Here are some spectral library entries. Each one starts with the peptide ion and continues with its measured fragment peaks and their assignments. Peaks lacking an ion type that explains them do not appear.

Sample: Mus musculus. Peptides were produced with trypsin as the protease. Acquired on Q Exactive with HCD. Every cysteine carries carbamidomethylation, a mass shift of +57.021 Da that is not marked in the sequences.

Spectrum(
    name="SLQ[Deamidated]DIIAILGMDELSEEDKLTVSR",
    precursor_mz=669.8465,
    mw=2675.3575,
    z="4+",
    mz=[189.069,201.123,217.081,245.077,247.074,262.151,304.096,358.160,376.117,413.238,445.193,462.266,530.282,540.266,558.276,575.351,582.297,638.841,703.445,714.404,724.387,742.398,760.872,818.471,826.392,854.907,911.449,911.949,947.515,1076.558,1163.592,1276.674],
    intensity=[0.13,0.36,0.17,0.59,0.15,0.21,0.31,0.33,0.15,0.14,0.26,0.44,0.16,0.22,0.23,0.26,0.16,0.20,0.37,0.14,0.19,0.48,0.30,0.21,0.13,0.55,0.16,0.20,0.36,0.24,1.00,0.23],
    ion=["int(GM)","b2","int(SE)","int(Q[Deamidated]D)","int(MD)","y2","int(GMD)","int(LQ[Deamidated]D)","int(MDE)","int(DIIA)","b4","y4","a5","b5-H2O","b5","y5","y10(2+)","y11(2+)","y6","a7","b7-H2O","b7","y13(2+)","y7","y14(2+)","y15(2+)","y16(2+)","y16(2+) iso1","y8","y9","y10","y11"]
)
How sure: highly likely, 95%